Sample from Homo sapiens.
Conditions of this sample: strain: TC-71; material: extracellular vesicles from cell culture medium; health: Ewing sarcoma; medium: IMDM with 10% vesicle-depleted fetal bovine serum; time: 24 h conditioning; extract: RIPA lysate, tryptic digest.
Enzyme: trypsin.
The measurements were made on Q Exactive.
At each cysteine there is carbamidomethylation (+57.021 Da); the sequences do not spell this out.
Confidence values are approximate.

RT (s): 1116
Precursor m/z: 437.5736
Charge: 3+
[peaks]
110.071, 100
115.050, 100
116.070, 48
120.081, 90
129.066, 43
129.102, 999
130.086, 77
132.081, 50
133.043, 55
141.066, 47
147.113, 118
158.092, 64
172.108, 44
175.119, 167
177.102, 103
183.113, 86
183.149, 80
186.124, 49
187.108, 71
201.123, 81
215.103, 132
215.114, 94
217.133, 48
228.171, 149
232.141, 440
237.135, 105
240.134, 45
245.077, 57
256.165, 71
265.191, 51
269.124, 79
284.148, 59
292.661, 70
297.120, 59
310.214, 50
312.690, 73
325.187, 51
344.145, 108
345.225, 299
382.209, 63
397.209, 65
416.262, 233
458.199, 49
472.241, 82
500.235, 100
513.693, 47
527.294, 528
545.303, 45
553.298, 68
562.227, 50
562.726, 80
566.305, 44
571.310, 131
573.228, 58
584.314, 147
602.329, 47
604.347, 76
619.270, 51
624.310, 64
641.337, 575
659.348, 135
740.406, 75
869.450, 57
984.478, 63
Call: no peptide assigned